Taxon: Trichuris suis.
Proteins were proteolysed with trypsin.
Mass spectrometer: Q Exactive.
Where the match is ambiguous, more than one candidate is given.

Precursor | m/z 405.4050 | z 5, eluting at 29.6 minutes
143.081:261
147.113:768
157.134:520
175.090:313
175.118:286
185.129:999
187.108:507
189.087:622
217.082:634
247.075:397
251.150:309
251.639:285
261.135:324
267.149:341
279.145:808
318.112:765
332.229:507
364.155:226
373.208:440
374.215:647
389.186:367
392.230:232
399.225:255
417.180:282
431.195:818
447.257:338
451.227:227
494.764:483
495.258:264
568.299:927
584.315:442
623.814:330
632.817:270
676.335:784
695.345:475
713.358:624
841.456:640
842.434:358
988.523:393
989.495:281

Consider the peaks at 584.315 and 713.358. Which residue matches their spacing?
The match is glutamate (E): gap 129.043, residue mass 129.043.

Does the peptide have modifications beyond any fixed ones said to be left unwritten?
Negative.

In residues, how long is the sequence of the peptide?
It contains 18 residues.

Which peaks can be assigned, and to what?
147.113: y1+, 332.229: y3+, 447.257: y4+, 584.315: y5+, 713.358: y6+, 841.456: y7+, 988.523: y8+, 494.764: y8++, 568.299: y9++, 632.817: y10++, 676.335: y11++, 451.227: y11+++, 185.129: b2+, 431.195: b4+, 695.345: y6-H2O+, 623.814: y10-H2O++, 157.134: a2+, 143.081: AA internal, 189.087: SE-CO internal, 217.082: SE internal, 247.075: MD internal, 318.112: AMD internal, 417.180: AMDV internal

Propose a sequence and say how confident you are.
#1 IAMDVAASEFFKEHDGKK - 99%

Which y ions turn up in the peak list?
y1, y3, y4, y5, y6, y7, y8, y9, y10 and y11.

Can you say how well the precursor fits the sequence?
The error is +0.3 ppm, given a calculated m/z of 405.4049.

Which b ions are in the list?
b2 and b4.

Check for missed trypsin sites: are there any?
Cleavage did not occur after K12 and K17; the total is 2.